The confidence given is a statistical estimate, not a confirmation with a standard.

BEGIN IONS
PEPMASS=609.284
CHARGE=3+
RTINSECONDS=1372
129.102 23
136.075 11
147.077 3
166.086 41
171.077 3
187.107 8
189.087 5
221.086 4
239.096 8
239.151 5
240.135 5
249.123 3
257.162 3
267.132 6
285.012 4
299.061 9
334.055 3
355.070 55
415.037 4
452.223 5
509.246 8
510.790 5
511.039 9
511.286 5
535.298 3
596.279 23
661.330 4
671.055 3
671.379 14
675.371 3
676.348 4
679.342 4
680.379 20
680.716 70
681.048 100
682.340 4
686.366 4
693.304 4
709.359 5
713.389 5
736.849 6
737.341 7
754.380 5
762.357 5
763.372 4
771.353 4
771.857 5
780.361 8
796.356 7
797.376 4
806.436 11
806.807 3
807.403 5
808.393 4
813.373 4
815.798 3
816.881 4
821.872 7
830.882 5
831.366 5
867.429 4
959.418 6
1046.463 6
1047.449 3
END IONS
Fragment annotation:
  166.086 y_1+ +F
  267.132 y_2+ +T
  796.356 y_7+
  959.418 y_8+ +Y
  1046.463 y_9+ +S
  257.162 b_2+ +KQ
  679.342 b_6+
  867.429 b_8+ +TS
  736.849 b_13++
  780.361 b_14++ +S
  830.882 b_15++ +T
  249.123 y_2-H2O+
  239.151 b_2-H2O+
  240.135 b_2-NH3+
  661.330 b_6-H2O+
  763.372 b_7-NH3+
  771.353 b_14-H2O++
  771.857 b_14-NH3++
  821.872 b_15-H2O++
  136.075 imm Y
Shortlist:
* KQFTSSTSYNRGDSTF: 0.99
Calculated mass: 1824.8279 Da
Share of listed intensity explained: 23%
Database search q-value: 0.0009
Measured neutral mass: 1824.830 Da
Order not shown by the fragments: K1-Q2, F3-S6, N10-D13

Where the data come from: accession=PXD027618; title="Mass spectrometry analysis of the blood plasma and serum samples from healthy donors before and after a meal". The sample was taken from Homo sapiens. Sample details: material: blood serum; clinical group: healthy; extract: endogenous peptides (below 10 kDa ultrafiltrate, C18 desalted). Data were acquired on peptides that had not been treated with a protease. Instrument = Q Exactive HF.